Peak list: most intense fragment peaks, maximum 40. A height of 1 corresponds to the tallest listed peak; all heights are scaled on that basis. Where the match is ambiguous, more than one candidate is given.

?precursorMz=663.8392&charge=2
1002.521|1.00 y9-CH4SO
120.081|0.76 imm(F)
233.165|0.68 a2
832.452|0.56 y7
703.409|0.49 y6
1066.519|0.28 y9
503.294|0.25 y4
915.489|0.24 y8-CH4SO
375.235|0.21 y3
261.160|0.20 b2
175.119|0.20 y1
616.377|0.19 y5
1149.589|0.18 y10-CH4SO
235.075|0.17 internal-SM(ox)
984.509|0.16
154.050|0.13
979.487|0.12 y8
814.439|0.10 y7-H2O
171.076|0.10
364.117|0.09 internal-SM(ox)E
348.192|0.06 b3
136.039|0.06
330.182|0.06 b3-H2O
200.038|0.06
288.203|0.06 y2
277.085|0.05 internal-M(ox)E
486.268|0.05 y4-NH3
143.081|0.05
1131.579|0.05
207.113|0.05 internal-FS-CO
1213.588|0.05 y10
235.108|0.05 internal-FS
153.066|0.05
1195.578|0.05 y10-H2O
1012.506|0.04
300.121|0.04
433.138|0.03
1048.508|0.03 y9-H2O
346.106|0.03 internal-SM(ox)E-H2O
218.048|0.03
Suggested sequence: IFSM(ox)ESIQSLR
Confidence: 0.99
Next best: none in contention
PTMs: oxidation on M4
Elemental formula: C57H95N15O19S
Calculated monoisotopic mass: 1325.6649 Da
Precursor error: -0.8 ppm
Bonds covered: 10 of 10
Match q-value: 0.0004
Precursor neutral mass: 1325.664 Da
Residues the ladder does not order: none

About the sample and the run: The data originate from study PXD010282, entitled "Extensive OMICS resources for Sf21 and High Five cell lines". The study's record names Spodoptera frugiperda and Trichoplusia ni. Recorded for this sample: strain: Sf21; material: cells; extract: tryptic peptides, high pH reversed-phase prefractionated; method: MaxQuant Andromeda peak list, HCD FTMS. Enzyme used for proteolysis: trypsin. Multiply charged fragments may be listed at their singly charged m/z, since the data were charge-deconvoluted.